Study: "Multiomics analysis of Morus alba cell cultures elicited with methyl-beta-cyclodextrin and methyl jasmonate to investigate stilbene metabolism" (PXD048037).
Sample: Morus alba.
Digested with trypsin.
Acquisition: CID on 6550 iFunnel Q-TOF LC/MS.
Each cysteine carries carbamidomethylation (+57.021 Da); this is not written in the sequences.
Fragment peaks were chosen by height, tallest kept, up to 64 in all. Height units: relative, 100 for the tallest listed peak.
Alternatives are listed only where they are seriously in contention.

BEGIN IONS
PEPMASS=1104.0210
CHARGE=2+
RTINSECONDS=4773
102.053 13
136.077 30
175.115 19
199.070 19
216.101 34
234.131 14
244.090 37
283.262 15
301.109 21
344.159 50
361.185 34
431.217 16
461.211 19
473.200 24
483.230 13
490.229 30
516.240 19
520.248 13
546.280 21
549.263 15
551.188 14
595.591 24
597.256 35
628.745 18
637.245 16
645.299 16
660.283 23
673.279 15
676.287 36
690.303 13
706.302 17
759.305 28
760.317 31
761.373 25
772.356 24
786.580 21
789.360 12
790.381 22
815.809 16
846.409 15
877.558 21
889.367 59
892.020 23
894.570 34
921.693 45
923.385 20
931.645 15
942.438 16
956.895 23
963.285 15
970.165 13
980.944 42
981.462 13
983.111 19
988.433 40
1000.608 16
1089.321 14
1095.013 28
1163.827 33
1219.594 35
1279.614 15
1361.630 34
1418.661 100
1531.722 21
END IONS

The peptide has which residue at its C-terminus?
The residue is arginine (R).

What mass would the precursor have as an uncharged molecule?
2206.027 Da, the result of (m/z minus 1.00728) times 2.

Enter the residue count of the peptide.
It contains 19 residues.

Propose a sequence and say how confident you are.
FVNEGELGPYIVEYDGSYR
ID confidence: very strong

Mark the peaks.
136.08: Imm-Y | 175.12: y1+ | 244.09: int(NE) | 344.16: b3-NH3+ | 361.19: b3+ | 473.20: b4-NH3+ | 490.23: b4+ | 597.26: y5+ | 676.29: b6+ | 760.32: y6+ | 772.36: b7-NH3+ | 789.36: b7+ | 846.41: b8+ | 889.37: y7+ | 980.94: y17++ | 988.43: y8+ | 1095.01: prec-H2O++ | 1219.59: b11+ | 1361.63: y11+ | 1418.66: y12+ | 1531.72: y13+

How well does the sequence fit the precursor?
Taking 1104.0182 as the calculated m/z, the error equals +2.5 ppm.